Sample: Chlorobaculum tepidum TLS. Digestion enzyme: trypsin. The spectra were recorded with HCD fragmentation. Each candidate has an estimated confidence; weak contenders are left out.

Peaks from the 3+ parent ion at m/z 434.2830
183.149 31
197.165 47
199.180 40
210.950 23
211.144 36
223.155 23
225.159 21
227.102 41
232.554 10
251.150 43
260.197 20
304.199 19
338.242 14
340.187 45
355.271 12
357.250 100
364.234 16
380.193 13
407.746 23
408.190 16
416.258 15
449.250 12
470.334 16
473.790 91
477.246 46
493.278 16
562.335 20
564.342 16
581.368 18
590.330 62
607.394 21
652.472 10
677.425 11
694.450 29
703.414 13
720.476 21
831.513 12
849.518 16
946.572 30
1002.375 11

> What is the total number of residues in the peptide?
Residues: 11.

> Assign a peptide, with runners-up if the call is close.
1) KILPEIHIPLK: 99%

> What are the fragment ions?
357.250 = y3; 473.790 = y8(2+); 590.330 = internal PEIHI; 477.246 = internal PEIH; 340.187 = internal LPE; 251.150 = internal IH; 227.102 = internal PE; 211.144 = internal LP; 183.149 = internal LP-CO; 946.572 = y8; 694.450 = b6; 407.746 = b7-NH3(2+); 223.155 = internal IH-CO; 720.476 = y6; 607.394 = y5; 225.159 = b2-NH3; 260.197 = y2; 304.199 = y5(2+); 581.368 = b5; 493.278 = internal EIHI; 470.334 = y4; 849.518 = y7; 364.234 = internal IHI; 564.342 = b5-NH3; 416.258 = b7(2+); 338.242 = b3-NH3; 380.193 = internal EIH; 355.271 = b3; 831.513 = b7; 677.425 = b6-NH3